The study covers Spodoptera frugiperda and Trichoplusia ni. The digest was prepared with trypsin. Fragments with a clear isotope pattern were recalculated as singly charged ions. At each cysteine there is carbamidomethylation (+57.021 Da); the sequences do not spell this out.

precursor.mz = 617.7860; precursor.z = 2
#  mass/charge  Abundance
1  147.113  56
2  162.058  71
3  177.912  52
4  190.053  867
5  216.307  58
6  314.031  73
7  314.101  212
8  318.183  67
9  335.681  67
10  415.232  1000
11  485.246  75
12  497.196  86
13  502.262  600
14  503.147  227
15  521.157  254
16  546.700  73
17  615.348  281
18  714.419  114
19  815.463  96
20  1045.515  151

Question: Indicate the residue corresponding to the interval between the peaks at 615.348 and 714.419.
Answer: The gap equals 99.071 and corresponds to valine (V), which has a residue mass of 99.068.

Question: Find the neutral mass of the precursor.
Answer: The expression (m/z − 1.00728) × 2 evaluates to 1233.557 Da.

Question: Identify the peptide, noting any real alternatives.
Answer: (ac)-M(ox)DDTVISPGNK
Conf.: firm
Also possible: none

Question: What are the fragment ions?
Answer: 415.232 is y4, 190.053 is b1, 502.262 is y5, 615.348 is y6, 521.157 is b4, 503.147 is b4-H2O, 1045.515 is y10, 714.419 is y7, 815.463 is y8, 162.058 is a1, 318.183 is y3, 147.113 is y1

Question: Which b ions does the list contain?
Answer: b1 and b4.

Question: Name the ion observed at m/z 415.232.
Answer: Ion: y4. m/z: 415.232. Corresponds to the last 4 residues (PGNK), charge 1+.

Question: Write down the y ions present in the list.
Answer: y1, y3, y4, y5, y6, y7, y8 and y10.

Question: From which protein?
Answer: Coiled-coil domain-containing protein 6 isoform X1 (LOC118282320, A0A2H1V6X2, Spodoptera frugiperda), residues 1 to 11 (not unique: other genes encoding it, 1).